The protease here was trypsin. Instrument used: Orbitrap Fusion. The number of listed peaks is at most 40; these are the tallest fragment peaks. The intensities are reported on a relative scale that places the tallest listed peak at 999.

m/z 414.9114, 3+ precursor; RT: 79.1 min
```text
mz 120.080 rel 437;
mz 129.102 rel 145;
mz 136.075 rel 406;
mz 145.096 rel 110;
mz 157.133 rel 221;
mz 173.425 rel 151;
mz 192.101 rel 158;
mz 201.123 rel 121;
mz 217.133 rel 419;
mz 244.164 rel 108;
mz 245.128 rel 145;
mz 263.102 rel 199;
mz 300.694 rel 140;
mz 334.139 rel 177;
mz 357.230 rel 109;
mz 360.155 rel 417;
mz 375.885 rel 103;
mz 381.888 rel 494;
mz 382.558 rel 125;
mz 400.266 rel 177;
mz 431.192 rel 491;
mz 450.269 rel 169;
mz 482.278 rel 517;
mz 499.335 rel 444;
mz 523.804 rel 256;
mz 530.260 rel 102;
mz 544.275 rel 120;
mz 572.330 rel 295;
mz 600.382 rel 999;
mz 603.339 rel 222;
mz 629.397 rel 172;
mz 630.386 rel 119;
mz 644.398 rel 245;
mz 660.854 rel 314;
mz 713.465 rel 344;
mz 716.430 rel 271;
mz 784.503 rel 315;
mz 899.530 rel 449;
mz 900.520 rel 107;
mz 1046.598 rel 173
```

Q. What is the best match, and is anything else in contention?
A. VPFDALTVRPK
ID confidence: 99%
Runners-up: nothing close

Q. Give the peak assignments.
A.
immonium F 120.080
y(1)-H2O 129.102
TV internal 201.123
PF-CO internal 217.133
y(2) 244.164
PF internal 245.128
FD internal 263.102
y(5)²⁺ 300.694
FDA internal 334.139
PFD internal 360.155
y(10)³⁺ 381.888
y(3) 400.266
PFDA internal 431.192
y(8)²⁺ 450.269
y(4) 499.335
y(9)²⁺ 523.804
b(5) 530.260
PFDAL internal 544.275
y(10)²⁺ 572.330
y(5) 600.382
y(6) 713.465
y(7) 784.503
y(8) 899.530
y(9) 1046.598